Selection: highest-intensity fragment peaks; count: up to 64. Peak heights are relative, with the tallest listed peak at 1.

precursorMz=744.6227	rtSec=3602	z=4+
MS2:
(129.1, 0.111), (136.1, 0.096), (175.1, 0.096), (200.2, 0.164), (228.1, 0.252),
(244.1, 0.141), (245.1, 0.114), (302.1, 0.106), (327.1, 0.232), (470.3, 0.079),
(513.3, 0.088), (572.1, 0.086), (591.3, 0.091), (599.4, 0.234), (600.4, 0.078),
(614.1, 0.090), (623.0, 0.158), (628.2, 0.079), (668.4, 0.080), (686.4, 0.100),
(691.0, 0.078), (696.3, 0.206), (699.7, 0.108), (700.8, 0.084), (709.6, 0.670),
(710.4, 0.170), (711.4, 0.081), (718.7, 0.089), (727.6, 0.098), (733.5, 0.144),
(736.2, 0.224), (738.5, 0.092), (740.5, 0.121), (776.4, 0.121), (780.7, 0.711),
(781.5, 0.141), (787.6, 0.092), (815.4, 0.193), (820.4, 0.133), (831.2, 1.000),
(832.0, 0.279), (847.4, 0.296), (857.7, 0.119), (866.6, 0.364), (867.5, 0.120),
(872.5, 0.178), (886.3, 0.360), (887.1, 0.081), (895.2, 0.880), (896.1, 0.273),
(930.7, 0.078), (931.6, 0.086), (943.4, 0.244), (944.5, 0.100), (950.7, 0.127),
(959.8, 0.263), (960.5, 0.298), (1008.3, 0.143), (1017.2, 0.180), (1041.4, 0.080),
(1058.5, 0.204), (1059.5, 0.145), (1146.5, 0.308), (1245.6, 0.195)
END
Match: RLSLESEGAN[+0.9840]EGATAAPELSALEEAFRR
Confidence: 0.90
Molecular formula: C125H203N37O47
Theoretical neutral mass: 2974.4632 Da
Error: -0.5 ppm
Share of listed intensity explained: 44%
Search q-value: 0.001
Organism: Mus musculus
Measured neutral mass: 2974.462 Da
Order not shown by the fragments: R1-L4, A15-R27
Explained peaks: 175.1 y1, 780.7 y14^2+, 831.2 y15^2+, 866.6 y16^2+, 895.2 y17^2+, 959.8 y18^2+, 1017.2 y19^2+, 470.3 b4, 599.4 b5, 686.4 b6, 815.4 b7, 872.5 b8, 943.4 b9, 1058.5 b10, 623.0 b12^2+, 950.7 y18-H2O^2+, 668.4 b6-H2O, 129.1 a1, 600.4 b5 isotope, 944.5 b9 isotope, 1059.5 b10 isotope

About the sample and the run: In terms of species, the sample is from Mus musculus. Proteins were digested with trypsin. Acquisition details: instrument Orbitrap Fusion ETD, fragmentation HCD. Fragment m/z values are accurate only to about 0.5.